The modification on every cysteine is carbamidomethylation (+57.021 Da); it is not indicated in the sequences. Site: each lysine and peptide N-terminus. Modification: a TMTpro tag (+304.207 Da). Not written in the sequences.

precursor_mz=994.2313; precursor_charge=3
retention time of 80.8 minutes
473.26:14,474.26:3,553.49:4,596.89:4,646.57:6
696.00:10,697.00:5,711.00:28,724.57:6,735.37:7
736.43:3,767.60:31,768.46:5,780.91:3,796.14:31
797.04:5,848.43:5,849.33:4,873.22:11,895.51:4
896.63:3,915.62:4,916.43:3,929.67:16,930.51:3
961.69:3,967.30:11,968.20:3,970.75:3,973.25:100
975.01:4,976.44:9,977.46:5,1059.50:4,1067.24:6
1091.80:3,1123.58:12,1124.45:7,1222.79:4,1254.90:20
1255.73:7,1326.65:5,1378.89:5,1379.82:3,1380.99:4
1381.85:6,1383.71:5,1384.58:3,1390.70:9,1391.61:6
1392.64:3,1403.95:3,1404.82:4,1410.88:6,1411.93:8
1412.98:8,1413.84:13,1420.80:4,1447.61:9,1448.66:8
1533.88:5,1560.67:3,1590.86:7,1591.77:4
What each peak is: y4 473.26, y4 M+1 474.26, b6²⁺ 596.89, y13²⁺ 696.00, b8²⁺ 711.00, y14²⁺ 724.57, y6 735.37, y6 M+1 736.43, b9²⁺ 767.60, y15²⁺ 780.91, b10²⁺ 796.14, y7 848.43, b12²⁺ 873.22, b3 895.51, b13²⁺ 929.67, y9 976.44, y9 M+1 977.46, b16²⁺ 1067.24, y10 1123.58, y10 M+1 1124.45, b19²⁺ 1254.90, y13 1390.70, y13 M+1 1391.61, b8 1420.80, y14 1447.61, y14 M+1 1448.66, b9 1533.88, b10 1590.86, b10 M+1 1591.77
Proposed peptides: {"TGKPLSVELGPGIM[Oxidation]GAIFDGIQR": 0.98}
Precursor error: +0.3 ppm; Share of listed intensity explained: 52%; Bond coverage: 11 of 22; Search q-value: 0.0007; Protein: V-type proton ATPase catalytic subunit A (ATP6V1A, P38606); Position in protein: 82-104; Measured neutral mass: 2979.672 Da; Order not shown by the fragments: T1-K3, P4-S6, V7-E8, P11-G12, G15-A16, F18-D19, G20-R23

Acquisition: The sample originates from Homo sapiens. Sample conditions: material: retina (macular punch inferior to fovea); mixed in multiplex: post-mortem interval 12 h and 18 h, 7 donors; fraction: high pH fraction 31% acetonitrile. The digest was prepared with trypsin. Precursors were fragmented using CID; instrument: Orbitrap Eclipse. Fragments were measured at unit resolution, so match them within 0.5 m/z.